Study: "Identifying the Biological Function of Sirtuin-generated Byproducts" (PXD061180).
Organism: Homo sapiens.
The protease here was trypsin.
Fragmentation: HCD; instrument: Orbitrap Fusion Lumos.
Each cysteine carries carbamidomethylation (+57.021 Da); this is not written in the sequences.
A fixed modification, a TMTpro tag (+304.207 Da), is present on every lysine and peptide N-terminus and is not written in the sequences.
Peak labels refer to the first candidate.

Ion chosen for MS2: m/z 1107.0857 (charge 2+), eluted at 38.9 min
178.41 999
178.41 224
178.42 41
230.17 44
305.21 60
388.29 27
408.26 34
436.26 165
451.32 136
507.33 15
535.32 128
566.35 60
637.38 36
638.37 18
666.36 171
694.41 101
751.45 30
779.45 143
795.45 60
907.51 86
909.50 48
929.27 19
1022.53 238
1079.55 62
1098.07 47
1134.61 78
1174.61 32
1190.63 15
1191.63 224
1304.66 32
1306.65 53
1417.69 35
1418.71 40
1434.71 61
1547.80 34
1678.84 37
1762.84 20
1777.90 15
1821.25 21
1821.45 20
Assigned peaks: y1+ +K 451.32 | y2+ +D 566.35 | y3+ +A 637.38 | y4+ +G 694.41 | y5+ +T 795.45 | y6+ +N 909.50 | y8+ +PQ 1134.61 | y9+ +G 1191.63 | y10+ +D 1306.65 | y11+ +Q 1434.71 | y12+ +I 1547.80 | y13+ +M 1678.84 | y14+ +V 1777.90 | b1+ +M 436.26 | b2+ +V 535.32 | b3+ +M 666.36 | b4+ +I 779.45 | b5+ +Q 907.51 | b6+ +D 1022.53 | b7+ +G 1079.55 | b9+ +PQ 1304.66 | b10+ +N 1418.71 | b14+ 1762.84 | y9-NH3+ 1174.61 | y11-NH3+ 1417.69 | a1+ 408.26 | a2+ 507.33 | a3+ 638.37 | a4+ 751.45 | prec-H2O++ 1098.07 | whole tag 305.21
Potential peptides: {"MVMIQDGPQNTGADK": "near certain, 99%"}
Molecular formula: C81[13C]14H159N21[15N]4O30S2
Explained intensity: 62%
Bond coverage: 13 of 14
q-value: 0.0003
From protein: Far upstream element-binding protein 1 (FUBP1, Q96AE4)
Position in protein: 219-233
Species: Homo sapiens
Residues whose order the peaks leave open: P8-Q9